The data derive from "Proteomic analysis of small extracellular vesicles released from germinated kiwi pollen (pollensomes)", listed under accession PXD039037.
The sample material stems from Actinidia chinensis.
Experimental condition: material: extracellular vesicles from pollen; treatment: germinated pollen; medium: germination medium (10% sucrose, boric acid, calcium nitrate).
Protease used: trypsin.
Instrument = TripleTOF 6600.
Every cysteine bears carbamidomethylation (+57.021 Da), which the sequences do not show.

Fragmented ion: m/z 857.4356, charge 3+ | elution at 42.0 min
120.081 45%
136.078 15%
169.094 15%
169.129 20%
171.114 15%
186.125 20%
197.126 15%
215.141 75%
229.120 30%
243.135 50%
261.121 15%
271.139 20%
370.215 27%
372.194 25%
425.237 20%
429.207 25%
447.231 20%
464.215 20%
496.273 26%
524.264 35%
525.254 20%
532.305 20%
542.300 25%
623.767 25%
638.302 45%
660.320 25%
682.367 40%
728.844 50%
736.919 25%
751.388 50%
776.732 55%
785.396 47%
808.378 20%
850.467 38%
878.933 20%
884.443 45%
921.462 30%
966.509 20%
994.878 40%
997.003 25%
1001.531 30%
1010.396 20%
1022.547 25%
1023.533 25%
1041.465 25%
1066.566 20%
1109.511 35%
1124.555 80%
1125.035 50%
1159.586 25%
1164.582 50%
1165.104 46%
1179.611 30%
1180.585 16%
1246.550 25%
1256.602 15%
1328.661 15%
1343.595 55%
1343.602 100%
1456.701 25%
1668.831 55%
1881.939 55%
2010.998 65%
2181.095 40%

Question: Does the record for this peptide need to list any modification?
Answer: No modification to report.

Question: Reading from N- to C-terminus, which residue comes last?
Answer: R, arginine.

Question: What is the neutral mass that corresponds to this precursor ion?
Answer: It is 2569.285 Da, since (m/z − 1.00728) × 3 gives that value.

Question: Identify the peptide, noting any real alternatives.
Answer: ELFGLENVVLLPHVGSDSVETCR
Reliability: secure

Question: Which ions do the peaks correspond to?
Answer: 120.08 F immonium, 171.11 int. GL, 215.14 a2+, 229.12 int. VE, 243.14 b2+, 372.19 b3-H2O+, 429.21 b4-H2O+, 447.23 b4+, 542.30 b5-H2O+, 623.77 y11++, 728.84 y13++, 776.73 y21+++, 785.40 y14++, 884.44 y16++, 997.00 y18-H2O++, 1001.53 b9+, 1109.51 y10+, 1164.58 y21++, 1246.55 y11+, 1343.60 y12+, 1456.70 y13+, 1668.83 y15+, 1881.94 y17+, 2011.00 y18+, 2181.10 y20+